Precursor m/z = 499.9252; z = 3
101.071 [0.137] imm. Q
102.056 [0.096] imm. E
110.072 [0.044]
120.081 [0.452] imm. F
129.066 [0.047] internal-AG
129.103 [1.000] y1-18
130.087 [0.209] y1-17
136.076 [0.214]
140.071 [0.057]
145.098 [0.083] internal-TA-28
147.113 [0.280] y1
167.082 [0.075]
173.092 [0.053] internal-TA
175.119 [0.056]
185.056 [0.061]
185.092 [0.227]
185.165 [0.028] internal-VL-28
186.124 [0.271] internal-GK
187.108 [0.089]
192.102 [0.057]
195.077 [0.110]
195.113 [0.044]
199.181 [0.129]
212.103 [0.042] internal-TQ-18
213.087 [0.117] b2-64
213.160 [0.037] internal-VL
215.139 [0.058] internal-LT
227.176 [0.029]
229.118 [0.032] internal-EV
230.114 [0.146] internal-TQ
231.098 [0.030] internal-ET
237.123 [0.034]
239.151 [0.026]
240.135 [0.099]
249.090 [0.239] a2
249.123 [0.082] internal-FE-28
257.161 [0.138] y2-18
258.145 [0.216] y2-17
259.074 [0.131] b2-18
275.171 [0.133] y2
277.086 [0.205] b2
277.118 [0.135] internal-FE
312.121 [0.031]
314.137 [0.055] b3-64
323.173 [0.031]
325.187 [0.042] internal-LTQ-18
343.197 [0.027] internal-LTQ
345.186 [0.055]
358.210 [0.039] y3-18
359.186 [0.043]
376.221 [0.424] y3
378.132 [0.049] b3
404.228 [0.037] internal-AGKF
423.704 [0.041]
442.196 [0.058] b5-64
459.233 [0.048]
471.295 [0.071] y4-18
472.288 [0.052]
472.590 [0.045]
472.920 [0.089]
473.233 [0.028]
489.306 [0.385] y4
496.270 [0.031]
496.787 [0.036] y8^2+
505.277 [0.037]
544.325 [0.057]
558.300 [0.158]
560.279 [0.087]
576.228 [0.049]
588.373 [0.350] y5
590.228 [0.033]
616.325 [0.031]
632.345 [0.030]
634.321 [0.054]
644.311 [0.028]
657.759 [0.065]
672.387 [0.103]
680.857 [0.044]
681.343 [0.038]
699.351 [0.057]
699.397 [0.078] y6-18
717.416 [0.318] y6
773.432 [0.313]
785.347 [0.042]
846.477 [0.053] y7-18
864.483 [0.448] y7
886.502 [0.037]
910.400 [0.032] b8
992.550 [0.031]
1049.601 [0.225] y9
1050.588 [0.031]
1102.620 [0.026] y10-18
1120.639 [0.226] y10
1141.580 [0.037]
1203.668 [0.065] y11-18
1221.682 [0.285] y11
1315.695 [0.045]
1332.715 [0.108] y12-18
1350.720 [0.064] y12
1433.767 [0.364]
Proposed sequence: M(+15.99)ETAGKFEVLTQK
ID confidence: high
Theoretical neutral mass: 1496.7545 Da
Share of listed intensity explained: 69%
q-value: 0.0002
Organism: Trypanosoma brucei
Measured neutral mass: 1496.754 Da
Residues whose order the peaks leave open: none

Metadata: This one is from Trypanosoma brucei. Proteins were cut into peptides with trypsin. The measurements were made on Q Exactive. Where isotope peaks gave a fragment's charge, it was converted to its singly charged m/z.